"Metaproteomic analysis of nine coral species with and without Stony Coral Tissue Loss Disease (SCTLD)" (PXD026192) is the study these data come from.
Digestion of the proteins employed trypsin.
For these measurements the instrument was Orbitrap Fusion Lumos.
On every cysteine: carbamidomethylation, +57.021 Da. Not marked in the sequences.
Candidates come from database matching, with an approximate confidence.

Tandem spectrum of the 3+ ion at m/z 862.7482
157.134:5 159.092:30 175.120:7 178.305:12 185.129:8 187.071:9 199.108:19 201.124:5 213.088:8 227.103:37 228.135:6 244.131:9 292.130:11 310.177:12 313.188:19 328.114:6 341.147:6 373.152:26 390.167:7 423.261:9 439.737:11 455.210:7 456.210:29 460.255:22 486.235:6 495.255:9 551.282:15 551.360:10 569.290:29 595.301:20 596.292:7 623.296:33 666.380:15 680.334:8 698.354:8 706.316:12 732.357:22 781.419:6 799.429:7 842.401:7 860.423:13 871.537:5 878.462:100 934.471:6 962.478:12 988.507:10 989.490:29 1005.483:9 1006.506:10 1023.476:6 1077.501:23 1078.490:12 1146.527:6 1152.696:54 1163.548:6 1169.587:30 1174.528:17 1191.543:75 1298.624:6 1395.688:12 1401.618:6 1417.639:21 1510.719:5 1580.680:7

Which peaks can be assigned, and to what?
878.46 is y(7), 1191.54 is b(10), 227.10 is PE internal, 623.30 is b(5), 159.09 is imm. W, 1169.59 is y(9), 989.49 is y(8)-NH3, 456.21 is PDDK internal, 569.29 is PDDKL internal, 373.15 is b(3), 1077.50 is b(9), 732.36 is PDDKLY internal, 1417.64 is b(12), 595.30 is a(5), 199.11 is PE-CO internal, 1174.53 is b(10)-NH3, 666.38 is y(5), 860.42 is y(14)-H2O²⁺, 962.48 is b(8), 1395.69 is y(11), 310.18 is y(2), 439.74 is y(7)²⁺, 292.13 is YQ internal, 551.36 is y(4), 1006.51 is y(8), 988.51 is y(8)-H2O, 244.13 is DK internal, 495.26 is y(8)-NH3²⁺, 423.26 is y(3), 187.07 is b(2), 698.35 is y(11)²⁺, 213.09 is PD internal, 1580.68 is b(13), 390.17 is PEY internal, 341.15 is NPE internal, 328.11 is PDD internal, 1298.62 is y(10), 486.24 is b(4), 781.42 is y(6), 1163.55 is a(10)

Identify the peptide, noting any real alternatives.
* GEWIHPEIDNPEYQPDDKLYK (99%)

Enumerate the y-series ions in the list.
y2, y3, y4, y5, y6, y7, y8, y9, y10 and y11.

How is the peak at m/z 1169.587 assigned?
The annotation at m/z 1169.587 is y(9), which stands for the last 9 residues (YQPDDKLYK), charge 1+.

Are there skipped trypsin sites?
Cleavage was missed after K18, for a total of 1.

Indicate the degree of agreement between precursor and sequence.
The theoretical m/z is 862.7431, which gives an error of +5.9 ppm.